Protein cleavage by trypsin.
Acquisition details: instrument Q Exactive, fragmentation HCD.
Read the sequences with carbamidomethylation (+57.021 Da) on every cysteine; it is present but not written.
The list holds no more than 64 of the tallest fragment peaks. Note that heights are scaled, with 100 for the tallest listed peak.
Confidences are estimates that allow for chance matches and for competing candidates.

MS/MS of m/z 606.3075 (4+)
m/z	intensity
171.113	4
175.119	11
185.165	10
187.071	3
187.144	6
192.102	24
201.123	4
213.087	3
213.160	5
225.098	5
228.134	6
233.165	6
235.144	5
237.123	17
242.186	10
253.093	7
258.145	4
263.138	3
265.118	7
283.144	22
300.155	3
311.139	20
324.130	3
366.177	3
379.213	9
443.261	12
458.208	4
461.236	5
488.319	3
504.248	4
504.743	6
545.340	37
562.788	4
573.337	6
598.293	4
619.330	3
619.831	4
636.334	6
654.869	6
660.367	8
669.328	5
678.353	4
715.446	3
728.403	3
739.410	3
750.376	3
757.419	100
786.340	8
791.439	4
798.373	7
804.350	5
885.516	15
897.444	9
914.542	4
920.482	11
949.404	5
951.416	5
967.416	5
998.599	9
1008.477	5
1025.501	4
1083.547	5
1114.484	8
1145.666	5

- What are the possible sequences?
  YTIDHSSYFYFLKPDGSLIR (99%)

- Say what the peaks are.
  y1	175.119
internal SL	201.123
internal PD	213.087
internal HS	225.098
a2	237.123
internal LK	242.186
internal DH	253.093
internal GSL	258.145
b2	265.118
internal YF-28	283.144
internal YF	311.139
internal IDH	366.177
y7(2+)	379.213
y8(2+)	443.261
internal FYF	458.208
y4	488.319
y5	545.340
y10(2+)	573.337
y11(2+)	654.869
y6	660.367
y12(2+)	728.403
y7-18	739.410
y7	757.419
b7-18	786.340
b7	804.350
y8	885.516
b8-18	949.404
b8	967.416
y9	998.599
b9	1114.484
y10	1145.666
Likely also present: AVALHADLEYVLVQVEAHGEQK, 4+, precursor 605.57. Ions: b2 171.113, y4 461.236, y5 598.293, y6 669.328, b7 678.353, b8 791.439, y7 798.373, y8 897.444, b9 920.482, y9 1025.501, b10 1083.547